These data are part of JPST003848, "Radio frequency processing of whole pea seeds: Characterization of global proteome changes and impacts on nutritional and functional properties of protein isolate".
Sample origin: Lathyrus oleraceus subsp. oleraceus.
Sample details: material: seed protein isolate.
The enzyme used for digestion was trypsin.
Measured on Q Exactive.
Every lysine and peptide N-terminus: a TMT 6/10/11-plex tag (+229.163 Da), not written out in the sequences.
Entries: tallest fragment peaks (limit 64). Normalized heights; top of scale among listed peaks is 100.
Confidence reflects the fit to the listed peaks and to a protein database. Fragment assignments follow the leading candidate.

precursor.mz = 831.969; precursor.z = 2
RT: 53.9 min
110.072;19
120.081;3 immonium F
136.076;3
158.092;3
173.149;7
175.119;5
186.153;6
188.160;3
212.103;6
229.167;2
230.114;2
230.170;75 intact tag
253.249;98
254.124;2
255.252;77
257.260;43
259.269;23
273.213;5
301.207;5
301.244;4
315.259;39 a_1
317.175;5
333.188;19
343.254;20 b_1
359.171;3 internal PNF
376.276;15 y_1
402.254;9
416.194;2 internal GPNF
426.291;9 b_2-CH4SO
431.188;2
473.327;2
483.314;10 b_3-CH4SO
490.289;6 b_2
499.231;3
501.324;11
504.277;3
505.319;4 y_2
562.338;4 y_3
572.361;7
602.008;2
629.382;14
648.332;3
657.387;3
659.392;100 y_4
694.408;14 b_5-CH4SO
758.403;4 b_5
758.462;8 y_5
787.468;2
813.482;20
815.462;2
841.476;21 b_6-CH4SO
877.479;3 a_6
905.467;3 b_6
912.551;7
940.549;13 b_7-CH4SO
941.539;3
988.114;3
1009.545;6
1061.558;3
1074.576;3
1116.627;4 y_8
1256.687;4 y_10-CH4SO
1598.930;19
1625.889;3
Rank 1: IM(+15.99)GPNFVPGEK, confident, 99%
Molecular formula: C70[13C]8H125N15[15N]2O20S
Calculated mass: 1661.9217 Da
Order taken from the database: P4-N5